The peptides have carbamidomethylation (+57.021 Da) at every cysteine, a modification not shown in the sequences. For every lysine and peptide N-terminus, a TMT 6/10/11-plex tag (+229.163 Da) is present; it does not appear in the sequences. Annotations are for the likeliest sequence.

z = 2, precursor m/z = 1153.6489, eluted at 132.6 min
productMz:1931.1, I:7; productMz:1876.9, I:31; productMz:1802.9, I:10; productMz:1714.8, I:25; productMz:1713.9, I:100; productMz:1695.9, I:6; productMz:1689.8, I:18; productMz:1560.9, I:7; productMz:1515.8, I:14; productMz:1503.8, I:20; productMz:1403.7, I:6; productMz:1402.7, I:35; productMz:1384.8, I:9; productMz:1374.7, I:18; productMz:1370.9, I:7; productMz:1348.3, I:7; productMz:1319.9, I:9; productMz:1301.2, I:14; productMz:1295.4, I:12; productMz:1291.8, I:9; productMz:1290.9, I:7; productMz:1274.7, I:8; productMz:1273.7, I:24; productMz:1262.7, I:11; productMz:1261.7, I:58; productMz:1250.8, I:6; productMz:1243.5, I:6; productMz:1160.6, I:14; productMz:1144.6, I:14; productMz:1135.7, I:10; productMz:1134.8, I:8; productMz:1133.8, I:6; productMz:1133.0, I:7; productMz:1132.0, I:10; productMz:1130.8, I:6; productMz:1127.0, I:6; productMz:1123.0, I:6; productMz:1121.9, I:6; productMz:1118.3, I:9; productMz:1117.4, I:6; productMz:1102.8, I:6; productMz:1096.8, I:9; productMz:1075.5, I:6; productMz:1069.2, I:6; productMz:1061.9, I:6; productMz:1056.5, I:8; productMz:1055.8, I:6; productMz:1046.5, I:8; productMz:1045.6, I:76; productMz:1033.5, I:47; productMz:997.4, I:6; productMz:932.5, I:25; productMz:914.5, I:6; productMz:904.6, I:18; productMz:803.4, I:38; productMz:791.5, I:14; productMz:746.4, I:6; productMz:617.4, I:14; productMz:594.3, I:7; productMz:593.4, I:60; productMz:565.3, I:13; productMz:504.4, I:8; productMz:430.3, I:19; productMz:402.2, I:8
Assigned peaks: 504.4 (y2 +QK), 617.4 (y3 +L), 746.4 (y4 +E), 803.4 (y5 +G), 932.5 (y6 +E), 1045.6 (y7 +I), 1160.6 (y8 +D), 1273.7 (y9 +I), 1402.7 (y10 +E), 1515.8 (y11 +L), 1713.9 (y13 +PT), 1876.9 (y14 +Y), 430.3 (b2 +SI), 593.4 (b3 +Y), 791.5 (b5 +PT), 904.6 (b6 +L), 1033.5 (b7 +E), 1261.7 (b9 +ID), 1374.7 (b10 +I), 1503.8 (b11 +E), 1560.9 (b12 +G), 1689.8 (b13 +E), 1802.9 (b14 +L), 1931.1 (b15 +Q), 914.5 (y6-H2O), 1384.8 (y10-H2O), 1695.9 (y13-H2O), 1243.5 (b9-H2O), 402.2 (a2), 565.3 (a3), 1144.6 (precursor-H2O^2), 594.3 (b3 isotope), 1046.5 (y7 isotope), 1262.7 (b9 isotope), 1274.7 (y9 isotope), 1403.7 (y10 isotope), 1714.8 (y13 isotope)
Interpretation: SIYPTLEIDIEGELQK
Conf.: 0.99
Mods: only the fixed ones
Molecular formula: C99[13C]8H174N20[15N]2O33
Monoisotopic mass: 2305.2823 Da
Mass error: +0.4 ppm
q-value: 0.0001
Protein: Adenylosuccinate synthetase isozyme 2 (ADSS2, P30520)
Location: 204-219
Taxon: Homo sapiens
Observed mass: 2305.283 Da

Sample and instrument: Origin (species): Homo sapiens. Recorded for this sample: fraction: 5. Enzyme: trypsin. Acquisition: CID on Orbitrap Fusion Lumos. Fragment tolerance: 0.5 m/z.